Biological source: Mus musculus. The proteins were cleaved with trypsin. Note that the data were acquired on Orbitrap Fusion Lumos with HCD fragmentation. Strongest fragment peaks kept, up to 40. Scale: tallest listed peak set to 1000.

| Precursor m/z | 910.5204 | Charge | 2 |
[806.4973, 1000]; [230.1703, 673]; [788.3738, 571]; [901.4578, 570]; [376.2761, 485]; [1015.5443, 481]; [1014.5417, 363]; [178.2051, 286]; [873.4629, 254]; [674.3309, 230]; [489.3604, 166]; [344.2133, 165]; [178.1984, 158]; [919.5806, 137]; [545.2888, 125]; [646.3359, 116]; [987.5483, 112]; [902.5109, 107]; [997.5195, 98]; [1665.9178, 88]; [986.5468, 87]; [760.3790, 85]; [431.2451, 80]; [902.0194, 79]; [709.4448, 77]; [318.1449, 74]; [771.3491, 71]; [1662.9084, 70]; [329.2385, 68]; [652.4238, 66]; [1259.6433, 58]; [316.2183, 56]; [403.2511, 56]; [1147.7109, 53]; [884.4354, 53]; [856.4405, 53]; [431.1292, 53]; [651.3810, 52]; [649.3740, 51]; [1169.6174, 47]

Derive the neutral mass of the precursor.
1819.026 Da; that is (m/z − 1.00728) times 2.

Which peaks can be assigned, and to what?
  376.2761 y1+ +K[+229.1629]
  489.3604 y2+ +L
  652.4238 y3+ +Y
  709.4448 y4+ +G
  806.4973 y5+ +P
  919.5806 y6+ +L
  344.2133 b1+ +[+229.1629]-N
  431.2451 b2+ +S
  545.2888 b3+ +N
  674.3309 b4+ +E
  788.3738 b5+ +N
  901.4578 b6+ +L
  1014.5417 b7+ +L
  771.3491 b5-NH3+
  884.4354 b6-NH3+
  997.5195 b7-NH3+
  316.2183 a1+
  403.2511 a2+
  646.3359 a4+
  760.3790 a5+
  873.4629 a6+
  986.5468 a7+
  318.1449 internal PGY
  230.1703 whole tag

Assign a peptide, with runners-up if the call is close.
[+229.1629]-NSNENLLPGYLK[+229.1629]
Probability correct: 99%

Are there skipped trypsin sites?
No site was missed.